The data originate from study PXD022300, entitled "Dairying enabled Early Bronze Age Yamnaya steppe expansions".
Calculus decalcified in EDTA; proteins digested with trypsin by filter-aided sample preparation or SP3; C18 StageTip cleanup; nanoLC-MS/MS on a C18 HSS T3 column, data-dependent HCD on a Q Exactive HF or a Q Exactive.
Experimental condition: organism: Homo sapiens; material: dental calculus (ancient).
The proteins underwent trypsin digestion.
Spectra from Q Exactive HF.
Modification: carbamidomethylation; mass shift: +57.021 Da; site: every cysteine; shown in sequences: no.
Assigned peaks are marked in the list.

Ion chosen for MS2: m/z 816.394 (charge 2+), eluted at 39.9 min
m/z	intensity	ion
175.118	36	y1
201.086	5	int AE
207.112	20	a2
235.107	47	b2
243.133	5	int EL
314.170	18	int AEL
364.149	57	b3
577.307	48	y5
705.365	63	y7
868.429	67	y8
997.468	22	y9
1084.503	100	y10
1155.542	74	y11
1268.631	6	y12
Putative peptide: YAELASEYGAPAYAR 0.99
Bonds covered: 9 of 14; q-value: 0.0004; Neutral mass: 1630.773 Da